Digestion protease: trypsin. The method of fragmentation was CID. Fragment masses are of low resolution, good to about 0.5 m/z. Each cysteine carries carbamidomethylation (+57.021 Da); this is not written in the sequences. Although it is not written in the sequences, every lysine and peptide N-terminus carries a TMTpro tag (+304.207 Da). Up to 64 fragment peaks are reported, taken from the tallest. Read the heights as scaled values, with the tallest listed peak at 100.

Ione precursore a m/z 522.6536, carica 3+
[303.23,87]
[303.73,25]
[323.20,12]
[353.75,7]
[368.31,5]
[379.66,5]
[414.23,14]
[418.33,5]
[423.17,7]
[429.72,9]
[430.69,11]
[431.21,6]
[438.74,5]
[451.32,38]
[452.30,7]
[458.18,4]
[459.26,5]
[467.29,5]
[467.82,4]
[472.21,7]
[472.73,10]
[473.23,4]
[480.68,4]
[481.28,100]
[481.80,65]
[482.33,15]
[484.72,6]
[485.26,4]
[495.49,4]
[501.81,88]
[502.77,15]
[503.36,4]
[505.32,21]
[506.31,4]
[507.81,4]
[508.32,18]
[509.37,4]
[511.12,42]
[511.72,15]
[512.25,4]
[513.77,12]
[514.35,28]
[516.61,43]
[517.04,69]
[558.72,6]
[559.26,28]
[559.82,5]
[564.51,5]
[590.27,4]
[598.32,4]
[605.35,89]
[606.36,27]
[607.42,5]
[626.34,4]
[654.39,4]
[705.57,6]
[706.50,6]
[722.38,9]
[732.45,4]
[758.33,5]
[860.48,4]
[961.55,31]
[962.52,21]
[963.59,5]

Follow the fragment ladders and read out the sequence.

A neutral mass of 1564.939 Da follows from the precursor at m/z 522.6536 with charge 3+.

y series, reading in from the C-terminus, initial value water plus a proton (19.018):
y1 451.32: +432.30 = K(+304.21)
y2 508.32: +57.00 = G
y3 605.35: +97.03 = P
y4 706.50: +101.15 = T
Last y ion to whole peptide (MH+): 859.45 = an unresolved gap

Stepping through the b ions from the N-terminus, beginning from a proton (1.007):
b1 418.33: +417.32 = L/I with the terminal +304.21
b2 505.32: +86.99 = S
b4 732.45: +227.13 = a gap that could be A + R, or L/I + N, or Q + V
b5 860.48: +128.03 = Q
b6 961.55: +101.07 = T
Interval from the last b ion to the full peptide (MH+ less H2O): 586.39 = an unresolved gap

From these steps alone: LS{227.13}QTPGK. Each L may be isoleucine.

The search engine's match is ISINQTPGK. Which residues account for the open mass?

Gap 227.13 -> IN (227.127)
The peptide's calculated mass is 1564.943 Da.

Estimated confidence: very strong
Fragment ions: [(303.23, "y3++"), (353.75, "y4++"), (418.33, "b1+"), (430.69, "b5++"), (451.32, "y1+"), (452.30, "y1+ iso1"), (472.73, "b6-H2O++ or b6-NH3++"), (481.28, "b6++"), (505.32, "b2+"), (506.31, "b2+ iso1"), (508.32, "y2+"), (509.37, "y2+ iso1"), (517.04, "prec-H2O+++"), (605.35, "y3+"), (606.36, "y3+ iso1"), (706.50, "y4+"), (732.45, "b4+"), (860.48, "b5+"), (961.55, "b6+"), (962.52, "b6+ iso1")]